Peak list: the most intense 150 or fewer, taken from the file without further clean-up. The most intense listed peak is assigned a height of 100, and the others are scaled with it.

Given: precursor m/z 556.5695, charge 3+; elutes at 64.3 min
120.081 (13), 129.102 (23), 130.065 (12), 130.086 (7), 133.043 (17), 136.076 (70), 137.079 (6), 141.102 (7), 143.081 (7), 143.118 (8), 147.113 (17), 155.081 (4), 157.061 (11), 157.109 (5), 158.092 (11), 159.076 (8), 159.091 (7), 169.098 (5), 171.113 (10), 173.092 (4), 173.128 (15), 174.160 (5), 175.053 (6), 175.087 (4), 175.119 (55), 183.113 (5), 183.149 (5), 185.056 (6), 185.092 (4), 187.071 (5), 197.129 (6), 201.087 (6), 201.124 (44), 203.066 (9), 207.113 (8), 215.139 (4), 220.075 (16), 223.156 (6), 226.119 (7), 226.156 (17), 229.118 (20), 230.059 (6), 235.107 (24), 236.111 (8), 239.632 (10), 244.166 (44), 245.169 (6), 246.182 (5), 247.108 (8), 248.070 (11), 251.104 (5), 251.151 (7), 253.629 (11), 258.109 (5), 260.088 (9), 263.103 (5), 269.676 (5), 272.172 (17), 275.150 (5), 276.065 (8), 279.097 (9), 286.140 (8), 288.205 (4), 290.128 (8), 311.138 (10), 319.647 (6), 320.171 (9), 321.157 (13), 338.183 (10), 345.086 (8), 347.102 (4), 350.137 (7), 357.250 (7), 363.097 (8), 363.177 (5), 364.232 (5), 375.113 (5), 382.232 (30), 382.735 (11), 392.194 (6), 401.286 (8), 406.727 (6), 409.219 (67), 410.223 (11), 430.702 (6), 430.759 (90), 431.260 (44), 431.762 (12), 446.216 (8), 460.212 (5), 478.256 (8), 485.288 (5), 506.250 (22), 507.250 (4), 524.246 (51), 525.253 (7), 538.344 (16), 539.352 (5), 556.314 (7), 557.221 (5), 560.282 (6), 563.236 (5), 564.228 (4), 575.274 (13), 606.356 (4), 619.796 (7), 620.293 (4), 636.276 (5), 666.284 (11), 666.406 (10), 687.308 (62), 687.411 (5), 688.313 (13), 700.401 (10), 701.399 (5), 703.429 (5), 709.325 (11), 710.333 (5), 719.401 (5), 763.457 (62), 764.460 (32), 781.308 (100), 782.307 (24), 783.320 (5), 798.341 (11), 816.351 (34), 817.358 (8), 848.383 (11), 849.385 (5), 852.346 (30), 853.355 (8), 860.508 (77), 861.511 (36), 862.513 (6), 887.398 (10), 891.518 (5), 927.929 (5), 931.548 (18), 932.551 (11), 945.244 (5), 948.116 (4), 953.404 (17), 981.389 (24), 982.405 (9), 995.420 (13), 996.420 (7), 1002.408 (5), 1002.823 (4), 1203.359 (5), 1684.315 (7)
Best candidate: RYWC(+57.02)DAEYDAYR [0.99]
Mods: carbamidomethylation on C4; Elemental formula: C74H98N20O23S; Calculated monoisotopic mass: 1666.6834 Da; Precursor error: +1.9 ppm; Share of listed intensity explained: 36%; Cleavages seen: 10 of 11; From protein: Protein transport protein Sec16A (SEC16A, O15027); Protein positions: 1290-1301; Observed mass: 1666.687 Da
Identified fragments: Imm-C(cam) 133.043, Imm-Y 136.076, Imm-Y M+1 137.079, y1-18 157.109, y1-17 158.092, Imm-W 159.091, y1 175.119, b3^2 253.629, b2 320.171, y2-17 321.157, y2 338.183, C(+57.02)DA internal 347.102, YDA internal 350.137, y3-17 392.194, y3 409.219, y3 M+1 410.223, a3 478.256, b3 506.250, b3 M+1 507.250, y4 524.246, y4 M+1 525.253, b4 666.284, y5 687.308, y5 M+1 688.313, b5 781.308, b5 M+1 782.307, y6-18 798.341, y6 816.351, y6 M+1 817.358, b6 852.346, b6 M+1 853.355, y7 887.398, b7 981.389, y8 1002.408

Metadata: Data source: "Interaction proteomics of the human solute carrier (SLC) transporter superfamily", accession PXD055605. The sample originates from Homo sapiens. Sample details: strain: HEK 293 Jump In T-REx; material: cells; genotype: overexpression of strep-HA-tagged SLC15A3; treatment: doxycycline induction; dose: 1 µg/mL doxycycline; time: 24 h induction; medium: high-glucose DMEM with 10% FBS; extract: StrepTactin affinity purification. The protease here was trypsin. Instrument used: Q Exactive. Fragmentation used: HCD.